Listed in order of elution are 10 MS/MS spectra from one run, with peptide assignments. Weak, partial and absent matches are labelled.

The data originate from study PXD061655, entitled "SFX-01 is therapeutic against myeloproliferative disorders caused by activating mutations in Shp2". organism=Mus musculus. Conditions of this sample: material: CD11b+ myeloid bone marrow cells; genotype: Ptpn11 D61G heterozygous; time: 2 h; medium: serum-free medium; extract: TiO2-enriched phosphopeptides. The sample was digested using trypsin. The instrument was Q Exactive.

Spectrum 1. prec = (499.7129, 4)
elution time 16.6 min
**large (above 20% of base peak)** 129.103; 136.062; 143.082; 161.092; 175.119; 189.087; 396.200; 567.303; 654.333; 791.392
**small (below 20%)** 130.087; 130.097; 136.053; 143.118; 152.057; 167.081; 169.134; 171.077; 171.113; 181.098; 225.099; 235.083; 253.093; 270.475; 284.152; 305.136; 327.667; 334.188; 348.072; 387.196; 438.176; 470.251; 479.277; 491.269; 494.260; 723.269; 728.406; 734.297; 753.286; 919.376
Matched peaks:
y1	175.119
y4	470.251
y5	567.303
y5(2+)	284.152
y6	654.333
y6(2+)	327.667
y7	791.392
y7(2+)	396.200
y9(2+)	494.260
b2	189.087
y7-H2O(2+)	387.196
b2-H2O	171.077
a2	161.092
int(HS)	225.099
int(HD)	253.093
int(PVH)	334.188
int(ANHD)	438.176
Best match: STANHDSES[Phospho]PVHSPSAHR
Confidence: 0.65
Could also be: STANHDS[Phospho]ESPVHSPSAHR [0.25]
Taxon: Mus musculus

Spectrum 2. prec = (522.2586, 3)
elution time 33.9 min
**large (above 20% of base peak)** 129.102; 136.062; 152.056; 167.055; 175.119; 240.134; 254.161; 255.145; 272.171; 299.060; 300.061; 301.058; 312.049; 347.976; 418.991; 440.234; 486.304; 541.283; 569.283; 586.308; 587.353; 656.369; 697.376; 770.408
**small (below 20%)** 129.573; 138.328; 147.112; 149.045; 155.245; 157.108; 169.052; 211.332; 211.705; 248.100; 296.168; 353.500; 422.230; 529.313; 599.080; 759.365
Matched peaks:
y1	175.119
y2	272.171
y4	486.304
y5	587.353
b2	254.161
b4	569.283
b5	697.376
y1-H2O	157.108
y2-NH3	255.145
y6-H3PO4	656.369
y7-H3PO4	770.408
b3-H2O	422.230
Best match: RPWEKNS[Phospho]TTLPR
Confidence: 0.95
Error: -1.2 ppm | Taxon: Mus musculus | Residues whose order the peaks leave open: R1-P2, W3-E4, N6-S7, T9-L10

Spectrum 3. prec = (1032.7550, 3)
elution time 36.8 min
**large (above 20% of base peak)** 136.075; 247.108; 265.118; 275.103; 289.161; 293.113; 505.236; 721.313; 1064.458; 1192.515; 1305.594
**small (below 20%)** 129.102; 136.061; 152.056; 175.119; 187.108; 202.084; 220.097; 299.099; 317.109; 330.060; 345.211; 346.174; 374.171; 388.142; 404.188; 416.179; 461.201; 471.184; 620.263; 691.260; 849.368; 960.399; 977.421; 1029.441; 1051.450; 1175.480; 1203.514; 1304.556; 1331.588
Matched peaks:
y1	175.119
y3	289.161
y4	404.188
y5	505.236
y6	620.263
y7	721.313
y8	849.368
y9	977.421
y10	1064.458
y11	1192.515
y12	1305.594
b2	293.113
y8-H2O(2+)	416.179
y9-NH3	960.399
y11-NH3	1175.480
y22-H3PO4(2+)	1203.514
b2-H2O	275.103
b3-H2O	374.171
b4-H2O	461.201
b6-NH3	691.260
a2	265.118
int(VS)	187.108
int(SN)	202.084
int(SND-H2O)	299.099
int(SND)	317.109
int(SNDA)	388.142
imm Y	136.075
Best match: EYVSNDATQS[Phospho]DDEEKLQSQQTDTDGGR
Confidence: 0.65
Could also be: EYVSNDAT[Phospho]QSDDEEKLQSQQTDTDGGR [0.30]
Taxon: Mus musculus

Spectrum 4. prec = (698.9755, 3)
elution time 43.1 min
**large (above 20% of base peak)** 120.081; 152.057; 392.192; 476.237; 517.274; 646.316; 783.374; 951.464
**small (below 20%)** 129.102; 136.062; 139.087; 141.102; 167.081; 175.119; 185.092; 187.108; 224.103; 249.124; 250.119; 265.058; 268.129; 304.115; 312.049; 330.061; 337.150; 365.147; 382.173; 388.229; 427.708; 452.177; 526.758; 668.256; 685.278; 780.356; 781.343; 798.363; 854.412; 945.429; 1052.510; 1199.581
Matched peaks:
y1	175.119
y3	388.229
y4	517.274
y5	646.316
y6	783.374
y6(2+)	392.192
y7	854.412
y7(2+)	427.708
y8	951.464
y8(2+)	476.237
y9	1052.510
y9(2+)	526.758
y10	1199.581
b2	265.058
b2-H3PO4	167.081
b3-H3PO4	268.129
b4-H3PO4	382.173
b7-H3PO4	685.278
b8-H3PO4	798.363
b9-H3PO4	945.429
int(FT)	249.124
int(SSE)	304.115
imm F	120.081
Best match: S[Phospho]PTNSSEIFTPAHEENVR
Confidence: 0.80
Could also be: SPTNSS[Phospho]EIFTPAHEENVR [0.10]; SPTNS[Phospho]SEIFTPAHEENVR [0.05]
Taxon: Mus musculus

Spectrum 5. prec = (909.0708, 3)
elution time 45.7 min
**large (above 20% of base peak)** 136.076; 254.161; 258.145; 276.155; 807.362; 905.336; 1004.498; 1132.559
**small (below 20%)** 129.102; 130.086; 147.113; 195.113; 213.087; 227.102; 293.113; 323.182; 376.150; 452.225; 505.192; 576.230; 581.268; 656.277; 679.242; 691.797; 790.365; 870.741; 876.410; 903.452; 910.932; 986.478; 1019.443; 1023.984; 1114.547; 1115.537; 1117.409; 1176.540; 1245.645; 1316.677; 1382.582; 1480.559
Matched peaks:
y1	147.113
y2	276.155
y6	790.365
y7	903.452
y7(2+)	452.225
y8	1004.498
y9	1132.559
y10	1245.645
y11	1316.677
y15(2+)	910.932
y17(2+)	1023.984
b2	254.161
b5	679.242
b7	905.336
b9	1117.409
b12	1480.559
y1-H2O	129.102
y1-NH3	130.086
y2-H2O	258.145
y8-H2O	986.478
y9-H2O	1114.547
y9-NH3	1115.537
b3-H3PO4	323.182
b5-H3PO4	581.268
b7-H3PO4	807.362
b9-H3PO4	1019.443
b11-H3PO4(2+)	656.277
b12-H3PO4	1382.582
b12-H3PO4(2+)	691.797
b20-H3PO4(2+)	1176.540
parent-H3PO4(3+)	876.410
int(PD)	213.087
int(EP)	227.102
int(YE)	293.113
int(PDY)	376.150
int(EPDY)	505.192
int(PDYEA)	576.230
imm Y	136.076
Best match: RPS[Phospho]EEPEPDYEAIQTLNREDEK
Confidence: 0.99
Error: -0.4 ppm | Taxon: Mus musculus | Residues whose order the peaks leave open: R1-P2, S3-E5, P6-E7, P8-D9, Y10-E11, N17-D20

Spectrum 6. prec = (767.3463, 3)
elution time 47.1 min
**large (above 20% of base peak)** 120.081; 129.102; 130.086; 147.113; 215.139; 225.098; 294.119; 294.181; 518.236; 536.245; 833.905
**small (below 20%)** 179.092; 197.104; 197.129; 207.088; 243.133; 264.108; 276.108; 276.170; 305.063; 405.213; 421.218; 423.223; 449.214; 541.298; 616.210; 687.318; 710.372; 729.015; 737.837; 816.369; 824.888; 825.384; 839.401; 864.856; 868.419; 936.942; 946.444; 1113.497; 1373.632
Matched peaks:
y1	147.113
y2	294.181
y3	423.223
y6	710.372
y14(2+)	833.905
b2	243.133
y1-H2O	129.102
y1-NH3	130.086
y2-H2O	276.170
y3-H2O	405.213
y15-H3PO4(2+)	868.419
y16-H3PO4(2+)	936.942
b4-H2O	449.214
b5-H3PO4	536.245
b5-H2O	616.210
a2	215.139
int(SH-CO)	197.104
int(SH-H2O)	207.088
int(SH)	225.098
int(HS[Phospho])	305.063
imm F	120.081
Best match: ELSHS[Phospho]PPRENSFESSLEFK
Confidence: 0.99
Error: +0.5 ppm | Taxon: Mus musculus | Residues whose order the peaks leave open: E1-L2, S3-S5, P6-E13, S14-L16

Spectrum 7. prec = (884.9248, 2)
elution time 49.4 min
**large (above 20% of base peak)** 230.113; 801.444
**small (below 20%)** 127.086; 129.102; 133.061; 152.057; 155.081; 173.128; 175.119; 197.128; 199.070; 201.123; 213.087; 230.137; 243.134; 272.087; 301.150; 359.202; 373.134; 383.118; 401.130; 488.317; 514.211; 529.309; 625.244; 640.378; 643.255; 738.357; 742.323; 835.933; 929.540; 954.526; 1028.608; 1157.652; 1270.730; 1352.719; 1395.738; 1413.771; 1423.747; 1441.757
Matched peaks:
y1	175.119
y4	488.317
y7	801.444
y8	929.540
y9	1028.608
y10	1157.652
y11	1270.730
b3-H3PO4	272.087
b4-H3PO4	401.130
b5-H3PO4	514.211
b6-H3PO4	643.255
b7-H3PO4	742.323
parent-H3PO4(2+)	835.933
int(SL-CO)	173.128
int(SL)	201.123
int(EL)	243.134
Best match: S[Phospho]DSELEVKPSESLLR
Confidence: 0.85
Could also be: SDS[Phospho]ELEVKPSESLLR [0.15]
Error: +3.3 ppm | Taxon: Mus musculus | Residues whose order the peaks leave open: S1-E4, P9-E11, S12-L14

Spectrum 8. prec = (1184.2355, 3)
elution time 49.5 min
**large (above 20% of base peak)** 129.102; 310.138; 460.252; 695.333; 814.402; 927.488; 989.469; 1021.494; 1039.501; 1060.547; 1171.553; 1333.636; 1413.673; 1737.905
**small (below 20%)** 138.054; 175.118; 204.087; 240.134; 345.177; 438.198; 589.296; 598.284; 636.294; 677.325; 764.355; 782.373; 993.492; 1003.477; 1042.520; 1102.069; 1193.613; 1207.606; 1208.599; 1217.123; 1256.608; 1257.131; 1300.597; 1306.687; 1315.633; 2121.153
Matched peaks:
y1	175.118
y4	460.252
y5	589.296
y7	814.402
y8	927.488
y9	1042.520
y10	1171.553
y11	1300.597
y12	1413.673
y15	1737.905
y19(2+)	1060.547
y22(2+)	1256.608
b3	345.177
b7	782.373
b10	1039.501
y20-H3PO4(2+)	1102.069
y22-H3PO4(2+)	1207.606
y23-H3PO4(2+)	1257.131
b2-H2O	240.134
b6-H2O	636.294
b7-H2O	764.355
b10-H2O	1021.494
b13-H3PO4	1333.636
int(PPD)	310.138
int(PPDQ)	438.198
int(PDQSAV)	598.284
Best match: EKSPPDQSAVPNT[Phospho]PPSTPVKLEEDLPQEPTSR
Confidence: 0.95
Error: -0.8 ppm | Taxon: Mus musculus | Residues whose order the peaks leave open: E1-S3, P4-Q7, S8-V10, P11-T13, P14-T17, P18-K20, P26-Q27, P29-S31

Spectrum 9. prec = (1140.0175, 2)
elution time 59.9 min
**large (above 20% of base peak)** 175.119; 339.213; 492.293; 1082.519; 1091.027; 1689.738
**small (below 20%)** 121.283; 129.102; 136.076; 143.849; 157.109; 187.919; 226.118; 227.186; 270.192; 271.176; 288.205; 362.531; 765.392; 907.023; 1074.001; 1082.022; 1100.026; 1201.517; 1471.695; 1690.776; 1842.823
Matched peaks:
y1	175.119
y2	288.205
y4	492.293
y7	765.392
y17	1842.823
b2	270.192
y1-H2O	157.109
y2-NH3	271.176
b3-H3PO4	339.213
b16-H3PO4	1689.738
parent-H3PO4(2+)	1091.027
Best match: RLS[Phospho]GSNLC[Carbamidomethyl]SSSWVSADGFLR
Confidence: 0.70
Could also be: RLSGSNLC[Carbamidomethyl]S[Phospho]SSWVSADGFLR [0.05]

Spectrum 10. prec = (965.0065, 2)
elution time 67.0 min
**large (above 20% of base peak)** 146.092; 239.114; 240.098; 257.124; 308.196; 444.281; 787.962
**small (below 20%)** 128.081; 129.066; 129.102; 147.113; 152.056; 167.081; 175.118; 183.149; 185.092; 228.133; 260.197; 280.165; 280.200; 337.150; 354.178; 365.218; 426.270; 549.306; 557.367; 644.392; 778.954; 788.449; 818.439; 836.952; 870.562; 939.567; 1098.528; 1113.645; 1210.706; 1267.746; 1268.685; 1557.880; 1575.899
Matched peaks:
y1	147.113
y2	260.197
y4	444.281
y5	557.367
y6	644.392
y8	870.562
y16(2+)	836.952
b2	257.124
b3	354.178
y1-H2O	129.102
y4-H2O	426.270
y11-H3PO4	1113.645
y12-H3PO4	1210.706
y16-H3PO4(2+)	787.962
b2-H2O	239.114
b2-NH3	240.098
b3-NH3	337.150
int(PS-H2O)	167.081
int(PS)	185.092
int(PPL)	308.196
int(PPLG)	365.218
Best match: QQPPLGPS[Phospho]SSLLSLPSLK
Confidence: 0.40
Could also be: QQPPLGPSSS[Phospho]LLSLPSLK [0.30]; QQPPLGPSS[Phospho]SLLSLPSLK [0.25]
Taxon: Mus musculus